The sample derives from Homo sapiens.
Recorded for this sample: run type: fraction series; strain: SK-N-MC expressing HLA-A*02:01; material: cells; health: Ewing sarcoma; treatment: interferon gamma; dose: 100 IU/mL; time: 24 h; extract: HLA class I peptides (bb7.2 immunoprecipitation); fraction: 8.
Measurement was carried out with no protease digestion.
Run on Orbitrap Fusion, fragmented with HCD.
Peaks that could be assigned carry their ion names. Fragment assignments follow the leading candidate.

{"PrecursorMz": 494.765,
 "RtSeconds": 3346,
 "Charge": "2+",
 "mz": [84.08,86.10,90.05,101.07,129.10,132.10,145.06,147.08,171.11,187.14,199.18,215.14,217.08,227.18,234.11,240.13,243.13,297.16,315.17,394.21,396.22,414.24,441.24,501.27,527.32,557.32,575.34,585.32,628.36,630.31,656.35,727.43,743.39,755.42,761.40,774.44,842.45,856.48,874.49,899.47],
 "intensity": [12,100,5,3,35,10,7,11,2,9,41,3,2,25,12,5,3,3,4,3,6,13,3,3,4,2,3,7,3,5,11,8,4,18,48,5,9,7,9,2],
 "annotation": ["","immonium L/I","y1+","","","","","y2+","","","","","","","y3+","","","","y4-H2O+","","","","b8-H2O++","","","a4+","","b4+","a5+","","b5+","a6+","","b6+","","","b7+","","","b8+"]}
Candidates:
* RLWEAVSGA, firm, 99%
PTMs: none
Elemental formula: C44H69N13O13
Protein match: Zinc finger protein 346 (ZNF346, Q9UL40)
Observed mass: 987.515 Da
Likely also present: ILGEKVSEI, 2+, precursor 494.29. Ions: y1+ 132.10, b2+ 227.18, y5+ 575.34, y7+ 761.40, b8+ 856.48, y8+ 874.49